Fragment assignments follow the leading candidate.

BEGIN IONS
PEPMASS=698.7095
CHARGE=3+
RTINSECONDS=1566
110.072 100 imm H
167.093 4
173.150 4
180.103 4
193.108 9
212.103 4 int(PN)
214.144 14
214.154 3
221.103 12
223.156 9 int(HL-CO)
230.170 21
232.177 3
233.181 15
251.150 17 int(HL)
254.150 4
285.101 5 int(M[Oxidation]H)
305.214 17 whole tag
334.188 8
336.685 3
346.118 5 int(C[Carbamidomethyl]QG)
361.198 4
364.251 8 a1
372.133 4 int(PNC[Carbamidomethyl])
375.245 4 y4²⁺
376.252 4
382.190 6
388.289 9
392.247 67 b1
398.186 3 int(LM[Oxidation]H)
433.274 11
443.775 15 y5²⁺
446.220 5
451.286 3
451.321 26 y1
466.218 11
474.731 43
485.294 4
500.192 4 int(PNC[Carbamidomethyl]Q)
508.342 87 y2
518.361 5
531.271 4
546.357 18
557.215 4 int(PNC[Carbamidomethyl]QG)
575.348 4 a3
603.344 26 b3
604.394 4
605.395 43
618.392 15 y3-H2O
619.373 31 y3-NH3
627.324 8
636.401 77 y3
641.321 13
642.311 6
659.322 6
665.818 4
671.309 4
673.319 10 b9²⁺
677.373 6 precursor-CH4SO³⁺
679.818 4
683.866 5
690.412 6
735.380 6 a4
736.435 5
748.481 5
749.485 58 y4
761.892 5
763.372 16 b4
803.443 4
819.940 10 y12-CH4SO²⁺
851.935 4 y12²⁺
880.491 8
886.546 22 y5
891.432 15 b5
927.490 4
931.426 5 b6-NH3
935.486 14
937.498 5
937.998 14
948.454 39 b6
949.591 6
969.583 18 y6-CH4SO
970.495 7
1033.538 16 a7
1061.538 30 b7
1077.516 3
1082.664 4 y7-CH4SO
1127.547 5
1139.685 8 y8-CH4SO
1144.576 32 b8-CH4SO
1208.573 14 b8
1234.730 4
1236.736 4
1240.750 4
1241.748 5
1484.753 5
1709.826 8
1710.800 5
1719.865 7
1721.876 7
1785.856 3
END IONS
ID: [TMTpro]-SPNC[Carbamidomethyl]QGLM[Oxidation]HLQGK[TMTpro]
Posterior probability: 99%
Alternative assignments: none found
Calculated mass: 2093.1007 Da | Cleavages seen: 11 of 12 | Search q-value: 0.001 | Taxon: Homo sapiens | Precursor neutral mass: 2093.107 Da

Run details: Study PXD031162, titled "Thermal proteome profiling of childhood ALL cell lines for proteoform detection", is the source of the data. Material from Homo sapiens was analysed. Sample details: material: cells; health: childhood B cell precursor acute lymphoblastic leukemia; extract: soluble protein after heat treatment; fraction: 56. The proteins were cleaved with trypsin. Fragmentation by HCD; spectra measured on Q Exactive HF.